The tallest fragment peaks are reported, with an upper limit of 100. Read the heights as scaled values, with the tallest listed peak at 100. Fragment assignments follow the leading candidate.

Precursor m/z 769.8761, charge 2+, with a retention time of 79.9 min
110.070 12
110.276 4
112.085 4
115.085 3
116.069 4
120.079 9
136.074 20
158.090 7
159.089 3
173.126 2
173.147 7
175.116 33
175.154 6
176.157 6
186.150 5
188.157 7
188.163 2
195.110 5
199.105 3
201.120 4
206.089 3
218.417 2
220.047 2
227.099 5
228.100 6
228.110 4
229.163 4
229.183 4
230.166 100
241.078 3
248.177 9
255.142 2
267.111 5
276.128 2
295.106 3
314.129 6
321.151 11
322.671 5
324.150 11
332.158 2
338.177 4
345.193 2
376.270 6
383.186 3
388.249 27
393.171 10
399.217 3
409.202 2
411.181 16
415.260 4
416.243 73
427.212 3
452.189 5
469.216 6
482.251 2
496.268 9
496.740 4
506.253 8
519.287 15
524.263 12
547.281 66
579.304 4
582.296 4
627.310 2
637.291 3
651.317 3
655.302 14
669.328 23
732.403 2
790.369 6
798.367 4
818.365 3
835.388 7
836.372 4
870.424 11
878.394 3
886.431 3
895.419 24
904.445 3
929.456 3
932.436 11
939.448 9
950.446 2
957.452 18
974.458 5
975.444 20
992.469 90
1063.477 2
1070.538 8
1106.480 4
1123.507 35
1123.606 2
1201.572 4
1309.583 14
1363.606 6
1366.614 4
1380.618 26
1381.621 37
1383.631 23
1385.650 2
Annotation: 175.116 y_1, 338.177 y_2, 469.216 y_3, 582.296 y_4, 669.328 y_5, 798.367 y_6, 895.419 y_7, 992.469 y_8, 496.740 y_8++, 1123.507 y_9, 416.243 b_1, 547.281 b_2, 870.424 b_5, 957.452 b_6, 1070.538 b_7, 1201.572 b_8, 158.090 y_1-NH3, 321.151 y_2-NH3, 452.189 y_3-NH3, 651.317 y_5-H2O, 878.394 y_7-NH3, 974.458 y_8-H2O, 975.444 y_8-NH3, 1106.480 y_9-NH3, 939.448 b_6-H2O, 388.249 a_1, 519.287 a_2, 929.456 a_6, 173.126 int. SI-CO, 195.110 int. PP, 199.105 int. PE-CO, 201.120 int. SI, 227.099 int. PE, 267.111 int. MY-CO, 295.106 int. MY, 314.129 int. PES, 324.150 int. PPE, 332.158 int. SIM, 411.181 int. PPES, 427.212 int. PESI, 524.263 int. PPESI, 655.302 int. PPESIM, 112.085 imm(R-NH3), 136.074 imm(Y), 159.089 imm(W), 230.166 intact tag
Candidates, best first:
* [+229.1629]-WMPPESIMYR, probability 0.99
Calculated mass: 1537.7624 Da
Share of listed intensity explained: 69%
Backbone bonds with an ion: 9 of 9
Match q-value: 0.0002
Precursor neutral mass: 1537.738 Da
Residues the ladder does not order: none

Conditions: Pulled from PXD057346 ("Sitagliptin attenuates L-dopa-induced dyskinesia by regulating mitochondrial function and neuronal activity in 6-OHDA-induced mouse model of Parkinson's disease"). Biological source: Mus musculus. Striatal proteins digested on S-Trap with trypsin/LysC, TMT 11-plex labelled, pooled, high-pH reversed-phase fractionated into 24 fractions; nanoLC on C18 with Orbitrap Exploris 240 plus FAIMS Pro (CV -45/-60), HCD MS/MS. Recorded for this sample: run type: fraction series; material: striatum; mixed conditions: vehicle + L-dopa and sitagliptin + L-dopa; fraction: fraction 11. Enzymatic digestion was performed using trypsin. MS2 spectra: HCD, acquired on Orbitrap Exploris 240.